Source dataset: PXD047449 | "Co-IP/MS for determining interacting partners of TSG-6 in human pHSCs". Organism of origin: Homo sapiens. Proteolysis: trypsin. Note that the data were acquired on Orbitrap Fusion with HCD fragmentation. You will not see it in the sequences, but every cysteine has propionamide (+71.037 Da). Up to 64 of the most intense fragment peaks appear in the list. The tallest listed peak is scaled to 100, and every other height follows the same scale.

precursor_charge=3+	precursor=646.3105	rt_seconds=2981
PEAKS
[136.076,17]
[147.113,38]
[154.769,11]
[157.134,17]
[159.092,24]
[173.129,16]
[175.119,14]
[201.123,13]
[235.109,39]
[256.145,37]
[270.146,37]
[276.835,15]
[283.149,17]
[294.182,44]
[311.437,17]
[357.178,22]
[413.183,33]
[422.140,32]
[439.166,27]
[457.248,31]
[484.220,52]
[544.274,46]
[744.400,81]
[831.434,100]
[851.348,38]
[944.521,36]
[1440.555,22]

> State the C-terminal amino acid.
Lysine, symbol K.

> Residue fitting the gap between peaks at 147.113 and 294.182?
The spacing of 147.069 matches phenylalanine (F), whose residue mass is 147.068.

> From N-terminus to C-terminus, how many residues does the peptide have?
Residues: 16.

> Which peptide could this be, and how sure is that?
QYM(+15.99)PWEAALSSLSYFK [secure]

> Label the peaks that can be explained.
147.11 [y1]; 294.18 [y2]; 457.25 [y3]; 544.27 [y4]; 744.40 [y6]; 831.43 [y7]; 944.52 [y8]; 439.17 [b3]; 851.35 [b6]; 422.14 [b3-NH3]; 173.13 [internal-LS-CO]; 201.12 [internal-LS]; 413.18 [internal-PWE]; 484.22 [internal-PWEA]; 136.08 [imm Y]; 159.09 [imm W]

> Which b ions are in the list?
b3 and b6.

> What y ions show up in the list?
y1, y2, y3, y4, y6, y7 and y8.

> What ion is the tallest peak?
The signal at m/z 831.434 corresponds to y7, namely the last 7 residues (SSLSYFK), charge 1+.

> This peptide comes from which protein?
Aminopeptidase N (ANPEP, P15144), residues 691 to 706.